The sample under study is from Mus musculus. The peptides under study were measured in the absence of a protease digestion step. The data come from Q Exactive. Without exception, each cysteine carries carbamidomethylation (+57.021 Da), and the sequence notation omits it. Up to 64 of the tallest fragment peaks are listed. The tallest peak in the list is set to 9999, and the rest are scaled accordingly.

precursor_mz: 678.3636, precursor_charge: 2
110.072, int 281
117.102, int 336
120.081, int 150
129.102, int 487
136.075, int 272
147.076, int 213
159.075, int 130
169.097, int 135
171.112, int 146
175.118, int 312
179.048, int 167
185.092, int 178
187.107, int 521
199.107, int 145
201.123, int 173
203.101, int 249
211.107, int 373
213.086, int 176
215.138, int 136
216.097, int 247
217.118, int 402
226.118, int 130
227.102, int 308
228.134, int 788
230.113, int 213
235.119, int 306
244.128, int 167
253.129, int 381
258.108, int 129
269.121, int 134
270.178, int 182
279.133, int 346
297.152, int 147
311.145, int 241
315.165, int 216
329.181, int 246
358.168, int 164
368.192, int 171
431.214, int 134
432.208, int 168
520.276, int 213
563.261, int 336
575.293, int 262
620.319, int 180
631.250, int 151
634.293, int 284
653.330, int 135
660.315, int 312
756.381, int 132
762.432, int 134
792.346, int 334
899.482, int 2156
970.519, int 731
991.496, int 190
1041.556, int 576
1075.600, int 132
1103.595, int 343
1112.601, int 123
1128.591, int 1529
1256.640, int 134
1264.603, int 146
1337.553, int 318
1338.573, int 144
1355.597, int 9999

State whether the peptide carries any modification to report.
No modification to report.

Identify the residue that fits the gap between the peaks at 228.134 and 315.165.
Observed difference: 87.031. Matching residue: serine (S). Residue mass: 87.032.

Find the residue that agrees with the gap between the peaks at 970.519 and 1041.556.
A residue mass of 71.037, that of alanine (A), matches the observed gap of 71.037.

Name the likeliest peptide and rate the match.
VQSAAPARPGPAPH, 0.99

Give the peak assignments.
110.072: H immonium, 211.107: b2-NH3, 226.118: internal-GPA, 228.134: b2, 230.113: internal-SAA, 235.119: y2-H2O, 253.129: y2, 297.152: b3-H2O, 315.165: b3, 368.192: b4-H2O, 575.293: y6, 620.319: y13-NH3(2+), 899.482: y9, 970.519: y10, 1041.556: y11, 1075.600: a12, 1103.595: b12, 1128.591: y12, 1256.640: y13

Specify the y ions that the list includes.
y2, y6, y9, y10, y11, y12 and y13.

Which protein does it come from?
Eukaryotic translation initiation factor 4 gamma 1 (Eif4g1, Q6NZJ6), residues 73 to 86.

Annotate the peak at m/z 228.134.
The peak at m/z 228.134 is b2: the first 2 residues (VQ), charge 1+.

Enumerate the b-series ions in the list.
b2, b3 and b12.